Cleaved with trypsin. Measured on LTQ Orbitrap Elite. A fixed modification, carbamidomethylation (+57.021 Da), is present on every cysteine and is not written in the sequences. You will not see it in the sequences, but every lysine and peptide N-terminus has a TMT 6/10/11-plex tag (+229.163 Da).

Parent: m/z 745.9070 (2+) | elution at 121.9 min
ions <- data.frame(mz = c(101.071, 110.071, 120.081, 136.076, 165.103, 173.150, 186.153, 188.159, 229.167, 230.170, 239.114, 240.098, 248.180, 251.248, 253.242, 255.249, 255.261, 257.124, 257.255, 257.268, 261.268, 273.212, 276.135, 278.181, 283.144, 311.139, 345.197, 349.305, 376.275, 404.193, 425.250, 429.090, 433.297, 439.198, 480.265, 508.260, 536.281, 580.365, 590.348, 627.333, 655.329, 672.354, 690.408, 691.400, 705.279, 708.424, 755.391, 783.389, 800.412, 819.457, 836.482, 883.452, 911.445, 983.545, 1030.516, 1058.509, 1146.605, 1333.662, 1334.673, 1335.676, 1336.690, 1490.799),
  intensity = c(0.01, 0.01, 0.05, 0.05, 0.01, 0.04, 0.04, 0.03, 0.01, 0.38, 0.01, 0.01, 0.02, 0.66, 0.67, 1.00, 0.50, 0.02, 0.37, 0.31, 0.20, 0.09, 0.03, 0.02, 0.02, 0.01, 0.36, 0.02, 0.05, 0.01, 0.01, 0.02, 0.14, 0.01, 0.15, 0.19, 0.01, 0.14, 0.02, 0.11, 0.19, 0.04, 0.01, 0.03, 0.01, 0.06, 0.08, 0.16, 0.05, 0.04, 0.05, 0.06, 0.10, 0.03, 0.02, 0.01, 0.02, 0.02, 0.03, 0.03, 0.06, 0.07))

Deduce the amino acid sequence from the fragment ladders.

The precursor sits at m/z 745.9070 with charge 2+, so the neutral mass is 1489.799 Da.

Stepping through the y ions from the C-terminus, beginning from water plus a proton (19.018):
y1 376.275: +357.257 = K(+229.16)
y2 433.297: +57.022 = G
y3 580.365: +147.068 = F
y4 708.424: +128.059 = Q
y5 836.482: +128.058 = Q
y6 983.545: +147.063 = F
y7 1146.605: +163.060 = Y
Subtract the last y ion from the whole peptide (MH+): 344.20 = D with the terminal +229.16

b series, reading in from the N-terminus, initial value a proton (1.007):
b1 345.197: +344.190 = D with the terminal +229.16
b2 508.260: +163.063 = Y
b3 655.329: +147.069 = F
b4 783.389: +128.060 = Q
b5 911.445: +128.056 = Q
b6 1058.509: +147.064 = F
Difference between MH+ less water and the last b ion: 414.29 = maybe G + K(+229.16); order not shown

Record: peptide DYFQQFGK, matched; mass 1489.797 Da, calculated.

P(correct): 99%
Annotated peaks:
376.275	y1
433.297	y2
580.365	y3
708.424	y4
836.482	y5
983.545	y6
1146.605	y7
345.197	b1
508.260	b2
655.329	b3
783.389	b4
911.445	b5
1058.509	b6
690.408	y4-H2O
691.400	y4-NH3
819.457	y5-NH3
480.265	a2
627.333	a3
755.391	a4
883.452	a5
1030.516	a6
1490.799	precursor
404.193	internal FQQ
439.198	internal YFQ
101.071	imm(Q)
120.081	imm(F)
136.076	imm(Y)
230.170	whole tag